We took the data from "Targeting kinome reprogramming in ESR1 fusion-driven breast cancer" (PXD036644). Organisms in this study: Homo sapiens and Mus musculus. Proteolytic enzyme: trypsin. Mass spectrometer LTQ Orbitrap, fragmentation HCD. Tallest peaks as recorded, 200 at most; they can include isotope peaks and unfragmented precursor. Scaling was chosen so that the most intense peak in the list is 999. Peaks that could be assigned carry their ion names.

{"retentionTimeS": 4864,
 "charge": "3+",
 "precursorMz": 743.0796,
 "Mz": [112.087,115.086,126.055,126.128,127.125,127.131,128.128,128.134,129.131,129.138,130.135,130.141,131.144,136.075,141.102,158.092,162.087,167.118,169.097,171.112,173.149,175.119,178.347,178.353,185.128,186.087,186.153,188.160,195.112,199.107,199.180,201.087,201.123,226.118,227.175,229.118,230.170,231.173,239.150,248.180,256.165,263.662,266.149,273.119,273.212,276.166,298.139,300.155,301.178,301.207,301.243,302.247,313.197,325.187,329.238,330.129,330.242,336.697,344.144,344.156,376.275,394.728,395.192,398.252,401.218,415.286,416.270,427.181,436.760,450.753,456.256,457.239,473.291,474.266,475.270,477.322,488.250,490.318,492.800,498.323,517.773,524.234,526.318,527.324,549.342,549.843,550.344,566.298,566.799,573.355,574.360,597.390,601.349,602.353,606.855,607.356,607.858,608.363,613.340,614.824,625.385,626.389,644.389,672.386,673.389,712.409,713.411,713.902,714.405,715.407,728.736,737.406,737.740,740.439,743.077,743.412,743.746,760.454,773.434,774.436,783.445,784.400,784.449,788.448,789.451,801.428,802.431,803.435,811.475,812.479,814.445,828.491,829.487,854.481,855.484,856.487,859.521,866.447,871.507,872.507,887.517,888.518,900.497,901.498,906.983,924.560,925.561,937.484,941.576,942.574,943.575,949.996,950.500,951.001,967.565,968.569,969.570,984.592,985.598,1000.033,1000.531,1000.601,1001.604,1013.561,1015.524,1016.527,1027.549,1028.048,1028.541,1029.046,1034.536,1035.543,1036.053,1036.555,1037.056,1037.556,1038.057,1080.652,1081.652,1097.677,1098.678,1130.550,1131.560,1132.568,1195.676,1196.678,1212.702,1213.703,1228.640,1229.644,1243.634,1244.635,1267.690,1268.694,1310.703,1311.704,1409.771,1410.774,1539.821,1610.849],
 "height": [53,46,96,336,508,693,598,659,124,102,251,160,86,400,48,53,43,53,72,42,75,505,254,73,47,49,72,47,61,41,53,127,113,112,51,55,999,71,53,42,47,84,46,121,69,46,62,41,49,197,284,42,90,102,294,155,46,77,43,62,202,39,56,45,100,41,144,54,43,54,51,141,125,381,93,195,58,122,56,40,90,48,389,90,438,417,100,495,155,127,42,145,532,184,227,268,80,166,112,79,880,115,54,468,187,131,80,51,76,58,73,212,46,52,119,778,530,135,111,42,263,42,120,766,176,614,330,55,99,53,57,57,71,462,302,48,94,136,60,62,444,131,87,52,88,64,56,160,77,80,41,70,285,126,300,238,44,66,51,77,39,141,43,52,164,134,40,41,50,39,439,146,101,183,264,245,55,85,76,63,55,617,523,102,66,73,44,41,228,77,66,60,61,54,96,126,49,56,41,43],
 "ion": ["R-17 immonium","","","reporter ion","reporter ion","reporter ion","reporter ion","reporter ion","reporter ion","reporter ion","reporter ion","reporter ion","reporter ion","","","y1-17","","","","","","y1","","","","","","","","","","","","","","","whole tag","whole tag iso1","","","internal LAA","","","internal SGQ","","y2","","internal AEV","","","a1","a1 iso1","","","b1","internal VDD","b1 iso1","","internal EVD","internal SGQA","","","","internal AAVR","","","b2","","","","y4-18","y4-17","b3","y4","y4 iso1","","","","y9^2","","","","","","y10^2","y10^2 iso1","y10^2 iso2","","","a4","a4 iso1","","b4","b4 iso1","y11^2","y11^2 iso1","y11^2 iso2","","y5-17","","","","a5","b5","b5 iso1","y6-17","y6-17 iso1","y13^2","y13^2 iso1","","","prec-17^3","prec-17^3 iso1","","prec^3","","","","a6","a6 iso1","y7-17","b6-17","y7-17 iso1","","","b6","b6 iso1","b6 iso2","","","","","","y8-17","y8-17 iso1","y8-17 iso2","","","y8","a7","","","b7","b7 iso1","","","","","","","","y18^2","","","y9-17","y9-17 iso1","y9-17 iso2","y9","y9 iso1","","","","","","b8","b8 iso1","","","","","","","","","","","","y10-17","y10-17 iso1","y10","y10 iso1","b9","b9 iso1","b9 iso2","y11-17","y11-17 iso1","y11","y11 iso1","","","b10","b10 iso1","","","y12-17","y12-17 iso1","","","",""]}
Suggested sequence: [TMT6plex]-VSGQAEVDDILAAVRPTTR (prob. 99%)
Formula: C92[13C]4H164N27[15N]O32 | Mass error: -0.1 ppm | Intensity explained: 55% | Bonds covered: 14 of 18 | Protein match: Selenocysteine lyase (SCLY, Q96I15) | Residues: 171-189 | Protein's organism: Homo sapiens | Precursor neutral mass: 2226.217 Da | Order not fixed by the main ion series: A12-R15, P16-T17